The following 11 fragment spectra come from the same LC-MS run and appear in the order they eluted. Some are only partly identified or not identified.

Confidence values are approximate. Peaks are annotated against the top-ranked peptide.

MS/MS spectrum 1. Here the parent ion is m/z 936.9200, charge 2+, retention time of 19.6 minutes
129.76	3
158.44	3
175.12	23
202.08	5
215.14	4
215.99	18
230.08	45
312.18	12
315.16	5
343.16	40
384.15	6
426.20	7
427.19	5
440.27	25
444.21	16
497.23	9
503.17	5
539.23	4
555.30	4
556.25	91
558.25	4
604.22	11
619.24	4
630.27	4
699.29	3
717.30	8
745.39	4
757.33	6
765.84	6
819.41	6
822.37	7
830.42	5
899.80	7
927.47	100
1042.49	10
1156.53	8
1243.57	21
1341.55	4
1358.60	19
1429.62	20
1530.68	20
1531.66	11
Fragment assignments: 175.12 is y1; 202.08 is a2; 215.14 is int. IT; 230.08 is b2; 312.18 is y2; 315.16 is a3; 343.16 is b3; 426.20 is b4-H2O; 427.19 is b4-NH3; 440.27 is y3; 444.21 is b4; 497.23 is b5-H2O; 555.30 is y4; 630.27 is b6; 699.29 is b7-H2O; 717.30 is b7; 757.33 is y14-NH3++; 765.84 is y14++; 822.37 is y15++; 830.42 is y7; 927.47 is y8; 1042.49 is y9; 1156.53 is y10; 1243.57 is y11; 1341.55 is y12-NH3; 1358.60 is y12; 1429.62 is y13; 1530.68 is y14
ID: NDITADSNDPSSTDKHR, very high, 99%
Modifications: none; Elemental formula: C73H117N25O33; Theoretical neutral mass: 1871.8246 Da; Intensity explained: 71%; Cleavages seen: 13 of 16

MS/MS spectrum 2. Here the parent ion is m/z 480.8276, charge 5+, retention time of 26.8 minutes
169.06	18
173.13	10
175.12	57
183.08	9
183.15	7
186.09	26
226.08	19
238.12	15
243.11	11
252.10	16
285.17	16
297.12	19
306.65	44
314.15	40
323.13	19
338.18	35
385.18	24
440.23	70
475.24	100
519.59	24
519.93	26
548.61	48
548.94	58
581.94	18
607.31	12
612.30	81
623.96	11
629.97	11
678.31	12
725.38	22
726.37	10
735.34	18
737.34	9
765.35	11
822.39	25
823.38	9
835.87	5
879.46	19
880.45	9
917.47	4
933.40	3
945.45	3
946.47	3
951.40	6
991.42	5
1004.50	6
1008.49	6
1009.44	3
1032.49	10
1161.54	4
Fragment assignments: 169.06 is b2-NH3; 175.12 is y1; 186.09 is b2; 238.12 is y3++; 243.11 is int. NQ; 285.17 is int. RQ; 297.12 is b3-NH3; 306.65 is y4++; 314.15 is b3; 338.18 is y2; 385.18 is b4; 440.23 is y7++; 475.24 is y3; 519.59 is y12+++; 519.93 is y12+++ 13C; 548.61 is y13+++; 548.94 is y13+++ 13C; 612.30 is y4; 725.38 is y5; 879.46 is y7
ID: ANQAENESTRQYEGPLHHYR, very high, 99%
Modifications: none; Elemental formula: C101H150N34O35; Theoretical neutral mass: 2399.1003 Da; Intensity explained: 72%; Cleavages seen: 11 of 19

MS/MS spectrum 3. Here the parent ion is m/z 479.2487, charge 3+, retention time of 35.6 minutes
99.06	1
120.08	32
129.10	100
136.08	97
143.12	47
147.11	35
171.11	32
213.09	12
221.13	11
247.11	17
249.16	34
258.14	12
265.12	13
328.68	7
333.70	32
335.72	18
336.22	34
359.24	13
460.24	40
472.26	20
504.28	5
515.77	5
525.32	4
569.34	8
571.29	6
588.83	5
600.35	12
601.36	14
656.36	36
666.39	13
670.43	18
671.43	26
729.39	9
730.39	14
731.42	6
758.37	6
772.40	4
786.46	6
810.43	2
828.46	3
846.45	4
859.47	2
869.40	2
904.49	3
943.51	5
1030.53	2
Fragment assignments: 129.10 is y1-H2O; 136.08 is imm Y; 147.11 is y1; 249.16 is a2; 472.26 is y8++; 515.77 is y9++; 571.29 is y10-H2O++; 731.42 is y6; 828.46 is y7-H2O; 846.45 is y7; 943.51 is y8; 1030.53 is y9
ID: YIESPDVEKEVK, high, 90%
Modifications: none; Elemental formula: C64H102N14O23; Theoretical neutral mass: 1434.7242 Da; Intensity explained: 38%; Cleavages seen: 5 of 11

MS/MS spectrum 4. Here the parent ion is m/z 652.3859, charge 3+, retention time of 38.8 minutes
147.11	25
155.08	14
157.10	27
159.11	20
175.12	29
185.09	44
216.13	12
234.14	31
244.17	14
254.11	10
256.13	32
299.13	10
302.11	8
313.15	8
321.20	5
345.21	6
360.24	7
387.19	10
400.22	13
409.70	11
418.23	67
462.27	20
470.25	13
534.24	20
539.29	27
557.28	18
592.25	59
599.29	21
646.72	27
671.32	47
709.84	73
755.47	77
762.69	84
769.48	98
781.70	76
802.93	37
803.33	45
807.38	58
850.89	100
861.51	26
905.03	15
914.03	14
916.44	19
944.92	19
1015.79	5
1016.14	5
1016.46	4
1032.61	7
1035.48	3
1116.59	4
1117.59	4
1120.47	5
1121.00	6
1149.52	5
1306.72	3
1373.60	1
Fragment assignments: 147.11 is y1; 216.13 is y2-H2O; 234.14 is y2; 400.22 is y4-H2O; 418.23 is y4; 462.27 is b8++; 646.72 is prec-NH3+++; 861.51 is b16++; 905.03 is b17++; 1032.61 is y10
ID: LPTTRPTRPPPPLIPSSK, low, 60%; alternatively something unlisted, low, 40%

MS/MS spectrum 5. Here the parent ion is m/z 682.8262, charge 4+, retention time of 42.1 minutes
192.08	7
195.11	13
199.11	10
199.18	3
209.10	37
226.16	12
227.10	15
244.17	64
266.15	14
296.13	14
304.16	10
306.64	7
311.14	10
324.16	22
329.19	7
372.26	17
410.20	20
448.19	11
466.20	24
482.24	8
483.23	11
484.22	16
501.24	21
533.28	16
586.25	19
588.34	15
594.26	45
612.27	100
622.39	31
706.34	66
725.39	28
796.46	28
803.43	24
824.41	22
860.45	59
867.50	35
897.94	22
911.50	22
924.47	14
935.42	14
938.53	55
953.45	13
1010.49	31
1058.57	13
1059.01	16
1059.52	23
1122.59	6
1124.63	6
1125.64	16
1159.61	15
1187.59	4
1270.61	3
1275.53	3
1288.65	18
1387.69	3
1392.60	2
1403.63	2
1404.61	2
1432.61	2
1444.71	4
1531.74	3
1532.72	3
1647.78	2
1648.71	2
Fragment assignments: 195.11 is int. PP; 199.11 is int. PE-CO; 209.10 is b2; 226.16 is y2-H2O; 227.10 is int. PE; 244.17 is y2; 296.13 is b3; 306.64 is b6++; 324.16 is int. PPE; 372.26 is y3; 466.20 is b5-H2O; 482.24 is int. HTDK; 484.22 is b5; 586.25 is int. PPEFD; 588.34 is y5; 594.26 is b6-H2O; 612.27 is b6; 706.34 is y19+++; 725.39 is y6; 911.50 is y8; 935.42 is b9; 953.45 is y17-NH3++; 1010.49 is y18++; 1058.57 is y9; 1059.01 is y19++; 1059.52 is y19++ 13C; 1159.61 is y10; 1288.65 is y11
ID: AHSSTQPPEFDSGVETFSVHTDKPK, very high, 99%
Modifications: none; Elemental formula: C119H178N32O42; Theoretical neutral mass: 2727.2776 Da; Intensity explained: 59%; Cleavages seen: 14 of 24
Probably co-isolated: GSPSVAASSPPAIPK/2 at m/z 683.37, with 622.39 is y6; 796.46 is y8; 867.50 is y9; 938.53 is y10; 1122.59 is b13; 1124.63 is y12

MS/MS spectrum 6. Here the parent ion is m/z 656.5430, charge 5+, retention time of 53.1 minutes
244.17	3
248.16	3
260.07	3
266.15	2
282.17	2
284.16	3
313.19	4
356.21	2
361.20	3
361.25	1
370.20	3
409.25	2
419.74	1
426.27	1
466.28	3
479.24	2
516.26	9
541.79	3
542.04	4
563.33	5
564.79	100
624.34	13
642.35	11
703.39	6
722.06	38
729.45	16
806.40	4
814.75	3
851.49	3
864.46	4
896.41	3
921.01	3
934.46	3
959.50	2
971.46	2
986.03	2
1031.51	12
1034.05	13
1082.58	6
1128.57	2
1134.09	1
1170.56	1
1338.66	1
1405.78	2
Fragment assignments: 248.16 is y2; 284.16 is int. SPV; 313.19 is b3; 361.25 is y3; 409.25 is b4-NH3; 426.27 is b4; 624.34 is b6-H2O; 642.35 is b6; 703.39 is y13++; 722.06 is y20+++; 729.45 is y7; 864.46 is y16++; 921.01 is y17++; 1034.05 is y19++; 1082.58 is y20++; 1134.09 is y21++; 1405.78 is y13
ID: QAILESPVSSCPPELANHPDAQHKPGTILTK, high, 90%
Modifications: none; Elemental formula: C143H232N40O46S; Theoretical neutral mass: 3277.6765 Da; Intensity explained: 41%; Cleavages seen: 12 of 30

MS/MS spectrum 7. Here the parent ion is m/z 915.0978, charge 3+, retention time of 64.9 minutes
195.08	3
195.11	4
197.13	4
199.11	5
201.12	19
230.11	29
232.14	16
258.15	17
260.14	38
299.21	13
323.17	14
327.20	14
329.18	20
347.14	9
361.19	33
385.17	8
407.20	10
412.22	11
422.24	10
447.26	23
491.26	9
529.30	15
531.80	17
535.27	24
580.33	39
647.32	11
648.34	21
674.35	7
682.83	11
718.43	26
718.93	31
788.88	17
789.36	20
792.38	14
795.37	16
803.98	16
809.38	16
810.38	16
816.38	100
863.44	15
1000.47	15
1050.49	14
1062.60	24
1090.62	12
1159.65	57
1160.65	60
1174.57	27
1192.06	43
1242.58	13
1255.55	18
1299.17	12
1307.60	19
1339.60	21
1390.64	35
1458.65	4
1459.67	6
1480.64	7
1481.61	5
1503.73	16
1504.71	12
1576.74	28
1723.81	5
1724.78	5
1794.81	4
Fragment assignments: 260.14 is b2; 327.20 is int. KTP; 361.19 is b3; 385.17 is int. TPAD; 682.83 is y12++; 788.88 is y14++; 816.38 is y8; 1050.49 is y19++; 1192.06 is y22++; 1242.58 is y23++; 1576.74 is y14; 1723.81 is y15
ID: MKTPADTGFAFPDWAYKPESSPGSR, high, 90%
Modifications: none; Elemental formula: C124H179N31O38S; Theoretical neutral mass: 2742.2748 Da; Intensity explained: 27%; Cleavages seen: 7 of 24

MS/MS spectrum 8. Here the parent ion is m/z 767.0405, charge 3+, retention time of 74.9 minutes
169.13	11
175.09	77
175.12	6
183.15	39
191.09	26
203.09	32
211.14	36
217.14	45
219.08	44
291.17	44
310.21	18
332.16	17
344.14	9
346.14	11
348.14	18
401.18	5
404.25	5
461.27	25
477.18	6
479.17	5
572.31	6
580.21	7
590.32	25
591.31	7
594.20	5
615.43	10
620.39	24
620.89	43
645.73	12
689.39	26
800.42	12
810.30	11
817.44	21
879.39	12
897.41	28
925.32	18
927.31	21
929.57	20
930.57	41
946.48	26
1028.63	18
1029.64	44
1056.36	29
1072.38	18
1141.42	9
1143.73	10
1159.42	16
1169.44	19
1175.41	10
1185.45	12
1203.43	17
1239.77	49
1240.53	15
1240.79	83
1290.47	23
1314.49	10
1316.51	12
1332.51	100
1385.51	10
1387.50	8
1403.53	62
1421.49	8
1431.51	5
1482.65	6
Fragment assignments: 291.17 is y3; 332.16 is b6-H2O++; 404.25 is y4; 461.27 is y5; 572.31 is y6-H2O; 590.32 is y6; 689.39 is y7; 800.42 is y8-NH3; 817.44 is y8; 879.39 is b8-H2O; 897.41 is b8; 946.48 is y9; 1240.53 is b11; 1482.65 is b13
ID: ELHGPFSEVEDLEQVEGISGK, high, 90%
Modifications: none; Elemental formula: C100H155N25O37; Theoretical neutral mass: 2298.1016 Da; Intensity explained: 19%; Cleavages seen: 9 of 20

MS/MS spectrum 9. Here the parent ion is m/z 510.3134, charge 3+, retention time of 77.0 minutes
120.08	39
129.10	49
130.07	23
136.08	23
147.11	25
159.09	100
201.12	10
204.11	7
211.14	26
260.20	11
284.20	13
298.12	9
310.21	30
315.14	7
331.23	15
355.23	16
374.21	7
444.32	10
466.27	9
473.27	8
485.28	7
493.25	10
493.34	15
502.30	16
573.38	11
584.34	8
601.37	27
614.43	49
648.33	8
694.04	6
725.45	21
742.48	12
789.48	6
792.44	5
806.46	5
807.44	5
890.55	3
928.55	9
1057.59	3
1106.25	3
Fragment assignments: 129.10 is y1-H2O; 136.08 is imm Y; 147.11 is y1; 159.09 is imm W; 211.14 is int. PI; 260.20 is y2; 284.20 is int. GLL; 310.21 is int. PIV; 315.14 is int. WQ; 331.23 is y3; 355.23 is int. GLLA; 374.21 is int. YPI; 444.32 is y4; 485.28 is b4-NH3; 502.30 is b4; 573.38 is a5; 584.34 is b5-NH3; 601.37 is b5; 614.43 is y6; 725.45 is y7-NH3; 742.48 is y7; 928.55 is y8
ID: KYPIVWQGLLALK, very high, 99%
Modifications: none; Elemental formula: C76H121N17O16; Theoretical neutral mass: 1527.9177 Da; Intensity explained: 74%; Cleavages seen: 8 of 12

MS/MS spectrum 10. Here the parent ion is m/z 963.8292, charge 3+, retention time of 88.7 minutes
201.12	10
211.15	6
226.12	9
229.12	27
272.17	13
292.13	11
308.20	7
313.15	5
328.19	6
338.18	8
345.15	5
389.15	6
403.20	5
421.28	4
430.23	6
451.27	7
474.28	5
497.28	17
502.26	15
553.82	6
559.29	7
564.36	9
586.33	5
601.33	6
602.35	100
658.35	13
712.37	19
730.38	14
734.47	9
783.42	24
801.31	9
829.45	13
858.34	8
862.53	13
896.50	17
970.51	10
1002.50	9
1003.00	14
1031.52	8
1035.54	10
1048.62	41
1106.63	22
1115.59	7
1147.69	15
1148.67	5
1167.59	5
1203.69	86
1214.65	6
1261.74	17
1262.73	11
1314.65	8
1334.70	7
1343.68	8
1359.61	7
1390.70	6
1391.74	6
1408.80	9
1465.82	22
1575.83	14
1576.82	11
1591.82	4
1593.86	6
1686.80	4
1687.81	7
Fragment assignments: 201.12 is a2; 211.15 is int. PL; 226.12 is int. QP; 229.12 is b2; 272.17 is y2; 308.20 is int. PPL; 313.15 is int. SQP; 328.19 is b3; 389.15 is int. M[Oxidation]PSG; 403.20 is int. PGTF; 421.28 is int. PPLL; 497.28 is y4; 502.26 is int. PGTFV; 553.82 is y10++; 602.35 is y11++; 712.37 is y6; 730.38 is b7; 783.42 is y7; 829.45 is b8; 896.50 is y8; 970.51 is y19-CH4SO++; 1002.50 is y19++; 1003.00 is y19++ 13C; 1106.63 is y10; 1203.69 is y11; 1314.65 is b13; 1391.74 is y13; 1575.83 is y15; 1686.80 is b17; 1687.81 is b17 13C
ID: VEVPGTFVGPPSM[Oxidation]PSGMPPLLASQPQPR, very high, 98%
Modifications: oxidation on M13; Elemental formula: C129H205N33O38S2; Theoretical neutral mass: 2888.4565 Da; Intensity explained: 60%; Cleavages seen: 14 of 27

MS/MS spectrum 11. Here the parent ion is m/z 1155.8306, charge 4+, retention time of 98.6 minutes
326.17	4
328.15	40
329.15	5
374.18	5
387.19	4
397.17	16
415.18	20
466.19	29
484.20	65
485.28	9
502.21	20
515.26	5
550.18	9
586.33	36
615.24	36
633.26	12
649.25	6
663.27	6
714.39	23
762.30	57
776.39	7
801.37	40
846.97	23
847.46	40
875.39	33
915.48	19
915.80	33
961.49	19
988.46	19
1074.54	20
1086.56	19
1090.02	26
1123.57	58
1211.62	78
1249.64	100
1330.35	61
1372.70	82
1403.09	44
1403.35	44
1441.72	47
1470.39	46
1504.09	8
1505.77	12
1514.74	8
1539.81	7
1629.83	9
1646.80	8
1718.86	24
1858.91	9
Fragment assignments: 328.15 is b3; 374.18 is int. MEL; 387.19 is a4; 397.17 is b4-H2O; 415.18 is b4; 484.20 is b5-H2O; 502.21 is b5; 615.24 is b6-H2O; 633.26 is b6; 762.30 is b7; 776.39 is y6-NH3; 846.97 is y14++; 847.46 is y14++ 13C; 875.39 is b8; 915.48 is y24+++; 988.46 is b9; 1086.56 is y28+++; 1211.62 is y31+++; 1372.70 is y24++; 1858.91 is b16-H2O
ID: [Acetyl]-AVDSSMELLFLDTFKHPSAEQSSHIDVVRFPCVVYINEVR, high, 90%
Modifications: acetylation on the N-terminus; Elemental formula: C207H319N53O63S2; Theoretical neutral mass: 4619.2829 Da; Intensity explained: 45%; Cleavages seen: 10 of 39

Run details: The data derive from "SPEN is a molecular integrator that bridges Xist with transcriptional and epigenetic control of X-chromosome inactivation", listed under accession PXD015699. Sample from Mus musculus. The study asks how the Xist-binding protein SPEN mediates gene silencing during X-chromosome loss of activity in mouse embryos and embryonic stem cells. Proteomics after GFP-trap pull-down from nuclear extracts was used to identify protein partners of SPEN's SPOC domain. Sample conditions: material: nuclear extract; extract: GFP-trap immunoprecipitate. Protease used: trypsin. How were the spectra acquired? On Q Exactive HF-X, using HCD.